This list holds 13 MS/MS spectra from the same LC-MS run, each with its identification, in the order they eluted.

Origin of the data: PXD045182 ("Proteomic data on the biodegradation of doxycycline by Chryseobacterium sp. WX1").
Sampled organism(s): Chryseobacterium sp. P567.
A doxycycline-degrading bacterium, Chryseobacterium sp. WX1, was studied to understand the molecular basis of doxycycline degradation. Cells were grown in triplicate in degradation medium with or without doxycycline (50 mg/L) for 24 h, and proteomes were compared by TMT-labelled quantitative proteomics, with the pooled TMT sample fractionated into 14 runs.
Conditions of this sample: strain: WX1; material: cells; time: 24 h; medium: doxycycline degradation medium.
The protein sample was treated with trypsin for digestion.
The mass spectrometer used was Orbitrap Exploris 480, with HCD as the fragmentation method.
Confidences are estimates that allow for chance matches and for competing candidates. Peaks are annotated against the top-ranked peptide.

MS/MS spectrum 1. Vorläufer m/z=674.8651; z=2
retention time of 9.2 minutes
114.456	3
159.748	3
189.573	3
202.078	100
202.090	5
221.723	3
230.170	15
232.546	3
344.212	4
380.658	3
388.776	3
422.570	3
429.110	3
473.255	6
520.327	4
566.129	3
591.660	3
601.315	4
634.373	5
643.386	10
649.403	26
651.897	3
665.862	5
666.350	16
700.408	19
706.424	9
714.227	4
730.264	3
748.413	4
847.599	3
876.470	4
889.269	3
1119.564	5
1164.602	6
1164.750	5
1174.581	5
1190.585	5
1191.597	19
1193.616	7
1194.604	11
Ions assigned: 520.327 -> y3 +SGK(tmt), 634.373 -> y4 +N, 748.413 -> y5 +N, 876.470 -> y6 +Q, 344.212 -> b1 +(tmt)-N, 473.255 -> b2 +E, 601.315 -> b3 +Q, 665.862 -> prec-H2O^2+, 666.350 -> prec-NH3^2+, 230.170 -> whole tag
Plausible peptides:
1. (tmt)-NEQNNSGK(tmt), fairly high, 90%

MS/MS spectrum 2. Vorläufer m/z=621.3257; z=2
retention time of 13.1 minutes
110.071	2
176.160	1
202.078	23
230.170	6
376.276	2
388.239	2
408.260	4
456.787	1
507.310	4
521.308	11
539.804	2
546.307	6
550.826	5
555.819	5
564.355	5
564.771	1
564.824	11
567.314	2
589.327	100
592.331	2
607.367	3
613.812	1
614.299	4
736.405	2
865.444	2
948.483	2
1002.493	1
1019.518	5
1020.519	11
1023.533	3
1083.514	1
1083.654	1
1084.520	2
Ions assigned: 376.276 -> y1 +K(tmt), 564.355 -> y3 +ST, 736.405 -> y5 +GD, 865.444 -> y6 +E, 614.299 -> b4-CH4SO, 589.327 -> prec-CH4SO^2+, 230.170 -> whole tag
Plausible peptides:
1. (tmt)-M(ox)EGDSTK(tmt), fairly high, 90%

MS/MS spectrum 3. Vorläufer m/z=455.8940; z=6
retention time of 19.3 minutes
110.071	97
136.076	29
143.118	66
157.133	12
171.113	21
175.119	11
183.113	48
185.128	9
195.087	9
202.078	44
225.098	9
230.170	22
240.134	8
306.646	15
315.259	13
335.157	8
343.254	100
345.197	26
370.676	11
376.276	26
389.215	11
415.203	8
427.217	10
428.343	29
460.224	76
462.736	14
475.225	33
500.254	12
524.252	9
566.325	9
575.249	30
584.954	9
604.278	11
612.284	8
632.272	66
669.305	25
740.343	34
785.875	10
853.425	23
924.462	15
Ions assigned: 175.119 -> y1 +R, 475.225 -> y4 +GNE, 612.284 -> y5 +H, 306.646 -> y5^2+, 669.305 -> y6 +G, 335.157 -> y6^2+, 740.343 -> y7 +A, 370.676 -> y7^2+, 853.425 -> y8 +L, 427.217 -> y8^2+, 924.462 -> y9 +A, 462.736 -> y9^2+, 785.875 -> y15^2+, 524.252 -> y15^3+, 345.197 -> b1 +(tmt)-D, 460.224 -> b2 +D, 143.118 -> GL-CO internal, 157.133 -> LA-CO internal, 171.113 -> GL internal, 185.128 -> LA internal, 195.087 -> GH internal, 225.098 -> SH internal, 110.071 -> Imm-H, 230.170 -> whole tag
Plausible peptides:
1. (tmt)-DDNGLAVVM(ox)GHEVSHALAGHGNER, fairly high, 90%

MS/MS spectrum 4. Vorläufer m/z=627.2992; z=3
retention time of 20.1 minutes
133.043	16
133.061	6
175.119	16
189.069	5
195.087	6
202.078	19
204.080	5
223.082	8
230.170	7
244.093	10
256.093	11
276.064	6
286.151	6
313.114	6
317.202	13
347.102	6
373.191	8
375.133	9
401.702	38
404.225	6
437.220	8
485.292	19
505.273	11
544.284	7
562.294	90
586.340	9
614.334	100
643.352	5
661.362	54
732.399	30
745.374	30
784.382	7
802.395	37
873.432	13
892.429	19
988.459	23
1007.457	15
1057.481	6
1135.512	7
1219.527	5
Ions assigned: 175.119 -> y1 +R, 404.225 -> y3 +TQ, 505.273 -> y4 +T, 562.294 -> y5 +G, 661.362 -> y6 +V, 732.399 -> y7 +A, 892.429 -> y8 +C(cam), 1007.457 -> y9 +D, 1135.512 -> y11 +GA, 317.202 -> b1 +(tmt)-S, 485.292 -> b3 +PA, 614.334 -> b4 +E, 745.374 -> b5 +M, 802.395 -> b6 +G, 873.432 -> b7 +A, 988.459 -> b8 +D, 1219.527 -> b10 +C(cam)A, 286.151 -> y2-NH3, 544.284 -> y5-H2O, 643.352 -> y6-H2O, 784.382 -> b6-H2O, 586.340 -> a4, 189.069 -> MG internal, 244.093 -> GAD internal, 276.064 -> DC(cam) internal, 347.102 -> ADC(cam) internal, 375.133 -> MGAD internal, 133.043 -> Imm-C(cam), 230.170 -> whole tag
Plausible peptides:
1. (tmt)-SPAEMGADC(cam)AVGTTQR, high, 99%

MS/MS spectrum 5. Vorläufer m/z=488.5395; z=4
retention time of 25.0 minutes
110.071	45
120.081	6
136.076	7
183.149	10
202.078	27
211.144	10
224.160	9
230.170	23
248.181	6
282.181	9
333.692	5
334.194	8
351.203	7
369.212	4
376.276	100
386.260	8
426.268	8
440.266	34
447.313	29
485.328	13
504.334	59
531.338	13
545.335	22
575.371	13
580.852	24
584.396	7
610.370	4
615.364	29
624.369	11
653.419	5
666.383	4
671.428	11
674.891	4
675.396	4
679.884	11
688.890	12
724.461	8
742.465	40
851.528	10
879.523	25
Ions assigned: 376.276 -> y1 +K(tmt), 447.313 -> y2 +A, 224.160 -> y2^2+, 504.334 -> y3 +G, 575.371 -> y4 +A, 386.260 -> b2 +(tmt)-GV, 485.328 -> b3 +V, 584.396 -> b4 +V, 671.428 -> b5 +S, 742.465 -> b6 +A, 879.523 -> b7 +H, 440.266 -> b7^2+, 545.335 -> b9^2+ +PL, 580.852 -> b10^2+ +A, 624.369 -> b11^2+ +S, 688.890 -> b12^2+ +E, 653.419 -> b5-H2O, 724.461 -> b6-H2O, 615.364 -> b11-H2O^2+, 679.884 -> b12-H2O^2+, 851.528 -> a7, 183.149 -> PL-CO internal, 211.144 -> PL internal, 282.181 -> PLA internal, 369.212 -> PLAS internal, 110.071 -> Imm-H, 230.170 -> whole tag
Plausible peptides:
1. (tmt)-GVVVSAHPLASEAGAK(tmt), high, 99%

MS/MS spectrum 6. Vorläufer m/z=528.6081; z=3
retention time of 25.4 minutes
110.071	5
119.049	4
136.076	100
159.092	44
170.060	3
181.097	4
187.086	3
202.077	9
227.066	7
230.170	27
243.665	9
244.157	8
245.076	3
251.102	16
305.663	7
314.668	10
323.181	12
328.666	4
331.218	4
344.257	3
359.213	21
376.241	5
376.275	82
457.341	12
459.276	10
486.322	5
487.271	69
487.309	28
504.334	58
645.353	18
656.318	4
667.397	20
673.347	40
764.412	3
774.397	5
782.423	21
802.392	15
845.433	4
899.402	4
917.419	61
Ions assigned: 376.275 -> y1 +K(tmt), 504.334 -> y2 +Q, 667.397 -> y3 +Y, 782.423 -> y4 +D, 359.213 -> b1 +(tmt)-E, 487.271 -> b2 +Q, 673.347 -> b3 +W, 802.392 -> b4 +E, 917.419 -> b5 +D, 486.322 -> y2-H2O, 487.309 -> y2-NH3, 244.157 -> y2-NH3^2+, 764.412 -> y4-H2O, 656.318 -> b3-NH3, 899.402 -> b5-H2O, 331.218 -> a1, 459.276 -> a2, 645.353 -> a3, 774.397 -> a4, 227.066 -> ED-H2O internal, 245.076 -> ED internal, 136.076 -> Imm-Y, 159.092 -> Imm-W, 230.170 -> whole tag
Plausible peptides:
1. (tmt)-EQWEDYQK(tmt), high, 99%

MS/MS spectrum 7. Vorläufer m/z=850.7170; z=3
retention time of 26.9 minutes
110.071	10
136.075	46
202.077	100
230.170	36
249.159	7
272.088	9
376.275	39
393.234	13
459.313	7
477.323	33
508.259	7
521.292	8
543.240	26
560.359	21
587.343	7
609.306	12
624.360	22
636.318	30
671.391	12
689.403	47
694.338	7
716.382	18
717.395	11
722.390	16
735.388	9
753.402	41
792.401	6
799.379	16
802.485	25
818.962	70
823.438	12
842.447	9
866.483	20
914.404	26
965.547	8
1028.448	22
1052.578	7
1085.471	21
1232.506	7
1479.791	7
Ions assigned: 376.275 -> y1 +K(tmt), 477.323 -> y2 +T, 624.360 -> y3 +M(ox), 753.402 -> y4 +E, 866.483 -> y5 +I, 393.234 -> b1 +(tmt)-Y, 521.292 -> b2 +Q, 636.318 -> b3 +D, 799.379 -> b4 +Y, 914.404 -> b5 +D, 1028.448 -> b6 +N, 1085.471 -> b7 +G, 1232.506 -> b8 +M(ox), 459.313 -> y2-H2O, 560.359 -> y3-CH4SO, 689.403 -> y4-CH4SO, 735.388 -> y4-H2O, 802.485 -> y5-CH4SO, 965.547 -> y6-CH4SO, 1052.578 -> y7-CH4SO, 136.075 -> Imm-Y, 230.170 -> whole tag
Plausible peptides:
1. (tmt)-YQDYDNGM(ox)SDSYIEM(ox)TK(tmt), high, 99%

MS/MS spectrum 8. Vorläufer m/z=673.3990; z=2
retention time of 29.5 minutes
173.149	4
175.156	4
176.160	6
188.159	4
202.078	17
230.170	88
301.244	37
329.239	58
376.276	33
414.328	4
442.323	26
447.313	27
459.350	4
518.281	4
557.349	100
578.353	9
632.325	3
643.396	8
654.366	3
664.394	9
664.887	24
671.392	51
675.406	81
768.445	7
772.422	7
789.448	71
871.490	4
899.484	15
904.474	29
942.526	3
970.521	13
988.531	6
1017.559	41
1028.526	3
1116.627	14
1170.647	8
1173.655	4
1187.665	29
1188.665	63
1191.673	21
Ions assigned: 376.276 -> y1 +K(tmt), 447.313 -> y2 +A, 578.353 -> y3 +M, 675.406 -> y4 +P, 789.448 -> y5 +N, 904.474 -> y6 +D, 1017.559 -> y7 +L, 329.239 -> b1 +(tmt)-V, 442.323 -> b2 +L, 557.349 -> b3 +D, 671.392 -> b4 +N, 768.445 -> b5 +P, 899.484 -> b6 +M, 970.521 -> b7 +A, 772.422 -> y5-NH3, 654.366 -> b4-NH3, 301.244 -> a1, 414.328 -> a2, 643.396 -> a4, 871.490 -> a6, 942.526 -> a7, 664.394 -> prec-H2O^2+, 664.887 -> prec-NH3^2+, 230.170 -> whole tag
Plausible peptides:
1. (tmt)-VLDNPMAK(tmt), high, 99%

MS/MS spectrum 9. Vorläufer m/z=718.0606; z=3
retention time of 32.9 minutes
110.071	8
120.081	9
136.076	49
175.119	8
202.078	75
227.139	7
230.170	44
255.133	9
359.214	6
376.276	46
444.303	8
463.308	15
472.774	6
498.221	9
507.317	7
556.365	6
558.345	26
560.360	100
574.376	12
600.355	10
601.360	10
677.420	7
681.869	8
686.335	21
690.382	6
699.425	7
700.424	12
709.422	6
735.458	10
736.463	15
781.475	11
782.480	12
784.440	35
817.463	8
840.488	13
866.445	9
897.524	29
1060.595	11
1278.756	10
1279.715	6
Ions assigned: 376.276 -> y1 +K(tmt), 463.308 -> y2 +S, 560.360 -> y3 +P, 444.303 -> b2 +(tmt)-TI, 558.345 -> b3 +N, 784.440 -> b5 +PE, 897.524 -> b6 +I, 1060.595 -> b7 +Y, 136.076 -> Imm-Y, 230.170 -> whole tag
Plausible peptides:
1. (tmt)-TINPEIYGTM(ox)NIPSK(tmt), high, 99%

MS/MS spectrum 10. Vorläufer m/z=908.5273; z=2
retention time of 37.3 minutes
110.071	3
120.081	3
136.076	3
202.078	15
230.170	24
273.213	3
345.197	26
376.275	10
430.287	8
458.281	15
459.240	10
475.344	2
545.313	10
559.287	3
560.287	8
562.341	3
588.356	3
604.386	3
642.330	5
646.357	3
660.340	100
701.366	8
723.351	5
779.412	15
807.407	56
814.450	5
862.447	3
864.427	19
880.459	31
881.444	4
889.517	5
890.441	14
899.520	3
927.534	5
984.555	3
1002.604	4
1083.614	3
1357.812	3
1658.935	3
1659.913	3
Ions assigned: 376.275 -> y1 +K(tmt), 475.344 -> y2 +V, 604.386 -> y3 +E, 889.517 -> y6 +GVE, 1002.604 -> y7 +L, 1357.812 -> y10 +IEI, 459.240 -> b3 +(tmt)-GGD, 701.366 -> b5 +IE, 814.450 -> b6 +I, 927.534 -> b7 +L, 984.555 -> b8 +G, 1083.614 -> b9 +V, 899.520 -> prec-H2O^2+, 230.170 -> whole tag
Plausible peptides:
1. (tmt)-GGDIEILGVEEVK(tmt), fairly high, 90%

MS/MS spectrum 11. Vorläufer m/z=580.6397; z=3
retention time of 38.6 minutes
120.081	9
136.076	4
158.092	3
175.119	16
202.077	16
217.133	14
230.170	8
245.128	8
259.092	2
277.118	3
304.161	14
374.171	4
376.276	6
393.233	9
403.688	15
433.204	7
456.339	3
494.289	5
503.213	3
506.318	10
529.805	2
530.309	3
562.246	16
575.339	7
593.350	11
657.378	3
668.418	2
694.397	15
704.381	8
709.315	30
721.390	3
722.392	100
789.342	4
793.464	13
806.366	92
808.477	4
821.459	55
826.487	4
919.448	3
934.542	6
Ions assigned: 175.119 -> y1 +R, 304.161 -> y2 +E, 433.204 -> y3 +E, 562.246 -> y4 +E, 709.315 -> y5 +F, 806.366 -> y6 +P, 403.688 -> y6^2+, 919.448 -> y7 +I, 393.233 -> b1 +(tmt)-Y, 506.318 -> b2 +L, 593.350 -> b3 +S, 722.392 -> b4 +E, 821.459 -> b5 +V, 934.542 -> b6 +I, 158.092 -> y1-NH3, 789.342 -> y6-NH3, 575.339 -> b3-H2O, 704.381 -> b4-H2O, 694.397 -> a4, 793.464 -> a5, 217.133 -> PF-CO internal, 245.128 -> PF internal, 259.092 -> EE internal, 277.118 -> FE internal, 374.171 -> PFE internal, 503.213 -> PFEE internal, 120.081 -> Imm-F, 136.076 -> Imm-Y, 230.170 -> whole tag
Plausible peptides:
1. (tmt)-YLSEVIPFEEER, high, 99%

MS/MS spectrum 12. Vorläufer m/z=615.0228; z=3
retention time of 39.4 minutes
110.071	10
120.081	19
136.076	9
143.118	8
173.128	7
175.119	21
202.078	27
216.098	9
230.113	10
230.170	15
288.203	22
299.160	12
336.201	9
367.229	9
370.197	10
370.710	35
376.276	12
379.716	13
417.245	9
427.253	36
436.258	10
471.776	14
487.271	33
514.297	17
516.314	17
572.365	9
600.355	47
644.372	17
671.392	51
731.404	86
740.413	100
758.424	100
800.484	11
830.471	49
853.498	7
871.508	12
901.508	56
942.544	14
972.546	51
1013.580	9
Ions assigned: 175.119 -> y1 +R, 288.203 -> y2 +L, 417.245 -> y3 +E, 516.314 -> y4 +V, 644.372 -> y5 +Q, 731.404 -> y6 +S, 830.471 -> y7 +V, 901.508 -> y8 +A, 972.546 -> y9 +A, 487.271 -> b3 +(tmt)-GEA, 600.355 -> b4 +L, 671.392 -> b5 +A, 758.424 -> b6 +S, 871.508 -> b7 +I, 942.544 -> b8 +A, 1013.580 -> b9 +A, 740.413 -> b6-H2O, 853.498 -> b7-H2O, 216.098 -> SQ internal, 230.170 -> whole tag
Plausible peptides:
1. (tmt)-GEALASIAAVSQVELR, high, 99%

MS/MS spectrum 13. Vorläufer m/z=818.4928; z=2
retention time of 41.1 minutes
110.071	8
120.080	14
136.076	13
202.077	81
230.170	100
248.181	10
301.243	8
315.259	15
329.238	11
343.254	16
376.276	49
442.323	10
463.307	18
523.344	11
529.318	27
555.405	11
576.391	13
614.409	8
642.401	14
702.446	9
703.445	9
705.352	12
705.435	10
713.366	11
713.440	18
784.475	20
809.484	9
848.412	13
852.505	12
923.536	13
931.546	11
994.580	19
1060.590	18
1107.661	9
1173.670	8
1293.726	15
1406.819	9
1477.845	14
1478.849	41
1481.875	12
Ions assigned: 376.276 -> y1 +K(tmt), 463.307 -> y2 +S, 576.391 -> y3 +I, 705.435 -> y4 +E, 852.505 -> y5 +F, 923.536 -> y6 +A, 994.580 -> y7 +A, 1107.661 -> y8 +I, 1293.726 -> y10 +GE, 343.254 -> b1 +(tmt)-I, 529.318 -> b3 +GE, 642.401 -> b4 +I, 713.440 -> b5 +A, 784.475 -> b6 +A, 931.546 -> b7 +F, 1060.590 -> b8 +E, 1173.670 -> b9 +I, 315.259 -> a1, 614.409 -> a4, 809.484 -> prec-H2O^2+, 120.080 -> Imm-F, 230.170 -> whole tag
Plausible peptides:
1. (tmt)-IGEIAAFEISK(tmt), high, 99%